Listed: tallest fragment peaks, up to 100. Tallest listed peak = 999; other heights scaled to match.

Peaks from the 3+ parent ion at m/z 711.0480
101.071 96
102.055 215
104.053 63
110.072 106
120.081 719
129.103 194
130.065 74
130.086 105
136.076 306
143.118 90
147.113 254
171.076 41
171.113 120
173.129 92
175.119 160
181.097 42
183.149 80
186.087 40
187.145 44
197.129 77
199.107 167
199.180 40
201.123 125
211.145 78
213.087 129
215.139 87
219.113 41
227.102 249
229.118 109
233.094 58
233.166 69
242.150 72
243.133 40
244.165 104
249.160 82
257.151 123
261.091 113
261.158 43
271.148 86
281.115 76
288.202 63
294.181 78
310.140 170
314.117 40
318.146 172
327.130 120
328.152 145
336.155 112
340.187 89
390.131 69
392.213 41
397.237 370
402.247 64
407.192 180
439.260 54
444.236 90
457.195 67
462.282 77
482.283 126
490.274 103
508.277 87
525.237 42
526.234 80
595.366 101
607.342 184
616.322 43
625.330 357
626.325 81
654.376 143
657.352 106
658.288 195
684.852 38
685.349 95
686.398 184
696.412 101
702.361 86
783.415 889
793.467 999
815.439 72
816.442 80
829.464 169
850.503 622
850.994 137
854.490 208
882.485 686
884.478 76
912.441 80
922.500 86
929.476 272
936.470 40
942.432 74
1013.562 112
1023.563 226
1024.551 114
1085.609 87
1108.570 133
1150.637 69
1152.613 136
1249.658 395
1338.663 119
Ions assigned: y1 +R 175.119 | y2 +L 288.202 | y4 +GH 482.283 | y5 +L 595.366 | y6 +T 696.412 | y7 +P 793.467 | y7^2+ 397.237 | y8 +E 922.500 | y9 +T 1023.563 | y10 +E 1152.613 | y11 +P 1249.658 | y11^2+ 625.330 | b3 +RTW 444.236 | b4^2+ +P 271.148 | b5 +L 654.376 | b6 +E 783.415 | b6^2+ 392.213 | b7 +V 882.485 | b8^2+ +P 490.274 | b9 +E 1108.570 | b11 +TE 1338.663 | y11-18^2+ 616.322 | a7 854.490 | internal-PET-18 310.140 | internal-PET 328.152 | internal-PLE 340.187 | internal-PETE 457.195 | E immonium 102.055 | H immonium 110.072
Proposed peptide: RTWPLEVPETEPTLGHLR (almost certain, 99%)
PTMs: none
Molecular formula: C96H151N27O28
Precursor error: -0.0 ppm
Matched intensity: 43%
Bonds covered: 14 of 17
Source protein: F-box only protein 7 (FBXO7, Q9Y3I1)
Species: Homo sapiens
Observed mass: 2130.122 Da
Order not fixed by the main ion series: R1-W3, G15-H16

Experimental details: Sample species: Homo sapiens. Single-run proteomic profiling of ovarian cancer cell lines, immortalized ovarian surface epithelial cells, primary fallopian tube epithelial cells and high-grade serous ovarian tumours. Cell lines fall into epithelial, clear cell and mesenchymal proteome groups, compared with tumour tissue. Sample details: material: cell line; strain: SKOV3IP1. Protease: trypsin. MS/MS fragmentation: HCD.